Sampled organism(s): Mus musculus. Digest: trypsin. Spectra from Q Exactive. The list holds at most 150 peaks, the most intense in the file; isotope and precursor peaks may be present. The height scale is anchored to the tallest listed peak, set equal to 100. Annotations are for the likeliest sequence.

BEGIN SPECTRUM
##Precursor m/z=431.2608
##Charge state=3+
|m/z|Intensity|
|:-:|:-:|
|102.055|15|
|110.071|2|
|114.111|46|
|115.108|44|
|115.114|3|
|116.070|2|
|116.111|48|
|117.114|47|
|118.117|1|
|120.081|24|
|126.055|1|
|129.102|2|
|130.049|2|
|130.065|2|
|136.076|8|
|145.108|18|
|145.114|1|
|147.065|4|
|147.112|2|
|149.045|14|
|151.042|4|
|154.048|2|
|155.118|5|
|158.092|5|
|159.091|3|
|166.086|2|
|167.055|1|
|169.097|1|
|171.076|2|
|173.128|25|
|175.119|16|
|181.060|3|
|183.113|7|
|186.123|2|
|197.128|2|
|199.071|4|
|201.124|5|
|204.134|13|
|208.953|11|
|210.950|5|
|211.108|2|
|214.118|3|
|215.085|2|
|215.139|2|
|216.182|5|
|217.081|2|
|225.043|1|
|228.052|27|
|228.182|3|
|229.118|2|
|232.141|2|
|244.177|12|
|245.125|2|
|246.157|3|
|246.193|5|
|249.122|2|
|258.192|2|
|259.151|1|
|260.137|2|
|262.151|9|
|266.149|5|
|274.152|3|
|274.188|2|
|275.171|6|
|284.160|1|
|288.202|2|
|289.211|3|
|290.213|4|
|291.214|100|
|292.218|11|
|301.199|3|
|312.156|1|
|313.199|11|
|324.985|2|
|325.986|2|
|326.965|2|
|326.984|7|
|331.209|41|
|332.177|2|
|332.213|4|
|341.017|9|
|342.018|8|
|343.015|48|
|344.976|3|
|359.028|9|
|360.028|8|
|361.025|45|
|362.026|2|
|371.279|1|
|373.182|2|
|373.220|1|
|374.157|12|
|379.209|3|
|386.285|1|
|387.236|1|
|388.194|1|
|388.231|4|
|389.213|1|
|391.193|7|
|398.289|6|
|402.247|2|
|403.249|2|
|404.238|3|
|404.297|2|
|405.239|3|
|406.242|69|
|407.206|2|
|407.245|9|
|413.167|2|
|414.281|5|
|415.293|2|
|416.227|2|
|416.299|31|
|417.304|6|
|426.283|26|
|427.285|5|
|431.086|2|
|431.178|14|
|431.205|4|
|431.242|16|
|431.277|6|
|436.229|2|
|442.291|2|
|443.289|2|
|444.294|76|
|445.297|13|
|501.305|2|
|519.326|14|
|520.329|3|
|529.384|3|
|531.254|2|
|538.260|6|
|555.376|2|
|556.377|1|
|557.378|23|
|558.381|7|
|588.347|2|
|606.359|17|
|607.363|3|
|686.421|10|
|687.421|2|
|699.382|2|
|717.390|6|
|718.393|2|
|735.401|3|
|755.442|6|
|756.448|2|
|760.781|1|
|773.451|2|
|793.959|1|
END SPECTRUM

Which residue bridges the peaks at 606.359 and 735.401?
It works out to 129.042, which fits glutamate (E) (residue mass 129.043).

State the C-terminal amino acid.
The residue is lysine (K).

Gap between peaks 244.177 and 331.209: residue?
The gap equals 87.032 and corresponds to serine (S), which has a residue mass of 87.032.

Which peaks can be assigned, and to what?
* 102.055 = imm. E
* 114.111 = reporter
* 115.108 = reporter
* 115.114 = reporter
* 116.111 = reporter
* 117.114 = reporter
* 118.117 = reporter M+1
* 145.108 = whole tag
* 173.128 = SI-CO internal
* 183.113 = SI-H2O internal
* 199.071 = ES-H2O internal
* 201.124 = SI internal
* 216.182 = a1
* 217.081 = ES internal
* 229.118 = LD internal
* 244.177 = b1
* 274.188 = y1-NH3
* 291.214 = y1
* 292.218 = y1 M+1
* 313.199 = b2-H2O
* 331.209 = b2
* 332.213 = b2 M+1
* 388.231 = y2-H2O
* 389.213 = y2-NH3
* 406.242 = y2
* 407.245 = y2 M+1
* 416.299 = a3
* 417.304 = a3 M+1
* 426.283 = b3-H2O
* 427.285 = b3-H2O M+1
* 444.294 = b3
* 445.297 = b3 M+1
* 519.326 = y3
* 520.329 = y3 M+1
* 529.384 = a4
* 557.378 = b4
* 558.381 = b4 M+1
* 588.347 = y4-H2O
* 606.359 = y4
* 607.363 = y4 M+1
* 686.421 = b5
* 687.421 = b5 M+1
* 717.390 = y5-H2O
* 718.393 = y5-H2O M+1
* 735.401 = y5
* 755.442 = b6-H2O
* 756.448 = b6-H2O M+1
* 773.451 = b6

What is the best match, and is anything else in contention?
[iTRAQ4plex]-VSILESLDK[iTRAQ4plex] 99%

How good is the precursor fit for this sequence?
The error is -2.5 ppm, given a calculated m/z of 431.2619.

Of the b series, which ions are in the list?
b1, b2, b3, b4, b5 and b6.